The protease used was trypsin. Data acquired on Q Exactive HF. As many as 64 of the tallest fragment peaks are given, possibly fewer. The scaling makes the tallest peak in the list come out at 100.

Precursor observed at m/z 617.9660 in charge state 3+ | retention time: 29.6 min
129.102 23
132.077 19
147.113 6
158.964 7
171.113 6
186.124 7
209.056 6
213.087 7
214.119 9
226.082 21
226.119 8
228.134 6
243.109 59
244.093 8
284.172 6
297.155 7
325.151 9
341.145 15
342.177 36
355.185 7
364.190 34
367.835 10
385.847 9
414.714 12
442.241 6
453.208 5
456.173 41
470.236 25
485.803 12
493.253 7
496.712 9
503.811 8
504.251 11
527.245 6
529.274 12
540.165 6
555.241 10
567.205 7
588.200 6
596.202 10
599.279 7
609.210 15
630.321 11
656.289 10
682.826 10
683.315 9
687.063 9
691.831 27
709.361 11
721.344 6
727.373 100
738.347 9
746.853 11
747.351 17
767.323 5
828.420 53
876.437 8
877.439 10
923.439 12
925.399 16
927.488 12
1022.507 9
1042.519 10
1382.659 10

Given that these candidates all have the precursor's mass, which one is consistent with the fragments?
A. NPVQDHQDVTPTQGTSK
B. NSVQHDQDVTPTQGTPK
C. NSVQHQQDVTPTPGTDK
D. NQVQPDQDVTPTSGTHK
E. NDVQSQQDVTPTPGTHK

D, namely NQVQPDQDVTPTSGTHK. How many b and y ions does each candidate match? 1 for A, 2 for B, 1 for C, 17 for D and 3 for E.

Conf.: very strong
Peak annotations: y1-H2O at 129.102 | y1 at 147.113 | internal PD at 213.087 | b2-NH3 at 226.082 | internal QP at 226.119 | internal QV at 228.134 | b2 at 243.109 | internal DQ at 244.093 | y2 at 284.172 | b3-NH3 at 325.151 | internal QPD at 341.145 | b3 at 342.177 | y7-H2O²⁺ at 355.185 | y7²⁺ at 364.190 | y8²⁺ at 414.714 | y4 at 442.241 | b4-NH3 at 453.208 | internal PDQD at 456.173 | b4 at 470.236 | y5 at 529.274 | internal PDQDV at 555.241 | y6 at 630.321 | internal PDQDVT at 656.289 | y13-H2O²⁺ at 682.826 | y13-NH3²⁺ at 683.315 | y13²⁺ at 691.831 | y7-H2O at 709.361 | y7 at 727.373 | y14-H2O²⁺ at 746.853 | y14-NH3²⁺ at 747.351 | y8 at 828.420 | b8 at 925.399 | y9 at 927.488 | y10 at 1042.519 | y13 at 1382.659